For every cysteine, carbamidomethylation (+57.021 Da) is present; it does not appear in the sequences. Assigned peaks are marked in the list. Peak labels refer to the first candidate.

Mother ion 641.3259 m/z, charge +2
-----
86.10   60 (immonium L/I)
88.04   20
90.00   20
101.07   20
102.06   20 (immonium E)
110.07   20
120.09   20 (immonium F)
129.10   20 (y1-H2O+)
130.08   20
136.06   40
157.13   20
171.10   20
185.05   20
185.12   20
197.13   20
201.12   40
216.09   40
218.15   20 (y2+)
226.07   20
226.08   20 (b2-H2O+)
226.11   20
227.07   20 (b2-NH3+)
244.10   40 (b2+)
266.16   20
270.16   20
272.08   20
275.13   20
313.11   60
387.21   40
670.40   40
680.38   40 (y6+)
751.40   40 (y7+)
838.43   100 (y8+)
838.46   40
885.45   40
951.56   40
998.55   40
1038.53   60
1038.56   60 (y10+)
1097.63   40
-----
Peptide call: NESLSALSDFAK (0.90)
Modifications: none | Calculated mass: 1280.6248 Da | Precursor mass error: +9.7 ppm | Intensity explained: 35% | Cleavages seen: 5 of 11 | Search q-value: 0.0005 | Neutral mass: 1280.637 Da | Order not shown by the fragments: N1-E2, S3-L4, L7-F10, A11-K12

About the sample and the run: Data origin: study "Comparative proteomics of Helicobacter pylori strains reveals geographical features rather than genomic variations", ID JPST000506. Conditions of this sample: organism: Helicobacter pylori. The digest was prepared with trypsin.